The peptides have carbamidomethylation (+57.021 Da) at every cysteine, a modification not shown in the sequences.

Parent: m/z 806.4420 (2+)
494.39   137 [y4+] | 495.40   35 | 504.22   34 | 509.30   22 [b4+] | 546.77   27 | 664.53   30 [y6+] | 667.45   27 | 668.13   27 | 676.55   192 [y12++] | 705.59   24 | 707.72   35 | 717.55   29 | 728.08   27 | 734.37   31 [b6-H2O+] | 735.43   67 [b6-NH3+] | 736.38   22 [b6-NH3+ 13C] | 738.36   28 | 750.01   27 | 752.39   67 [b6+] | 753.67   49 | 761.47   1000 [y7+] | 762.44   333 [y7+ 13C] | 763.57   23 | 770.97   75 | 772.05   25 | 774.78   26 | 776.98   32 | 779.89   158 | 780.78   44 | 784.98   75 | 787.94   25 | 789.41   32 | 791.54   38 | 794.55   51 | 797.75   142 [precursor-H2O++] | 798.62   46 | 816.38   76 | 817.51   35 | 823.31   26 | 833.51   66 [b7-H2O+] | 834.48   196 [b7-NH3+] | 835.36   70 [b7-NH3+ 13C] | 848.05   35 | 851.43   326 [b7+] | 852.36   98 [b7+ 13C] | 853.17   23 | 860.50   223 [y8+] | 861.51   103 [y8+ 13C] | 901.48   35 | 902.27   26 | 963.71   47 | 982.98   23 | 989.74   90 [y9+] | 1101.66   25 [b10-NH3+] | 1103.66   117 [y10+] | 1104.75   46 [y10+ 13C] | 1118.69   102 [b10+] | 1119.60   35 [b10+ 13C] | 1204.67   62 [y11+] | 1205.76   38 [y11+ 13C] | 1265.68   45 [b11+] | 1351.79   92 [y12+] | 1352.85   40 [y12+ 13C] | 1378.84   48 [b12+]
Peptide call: IFFTNEVPGLFLSK 99%
PTMs: none; Molecular formula: C79H118N16O20; Source protein: Probable cell division protein WhiA (whiA, A0AAC9QVG5); Residues: 115-128; Neutral mass: 1610.869 Da; Stretches of unproven order: I1-F2, G9-L10, S13-K14

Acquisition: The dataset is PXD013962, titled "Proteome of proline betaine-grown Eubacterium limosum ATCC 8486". Origin (species): Eubacterium limosum. Experimental condition: strain: ATCC 8486; material: cells; medium: defined medium with 50 mM proline betaine; treatment: growth substrate proline betaine. Digestion protease: trypsin. The experiment used Orbitrap Fusion as its mass spectrometer. Fragment m/z values are accurate only to about 0.5.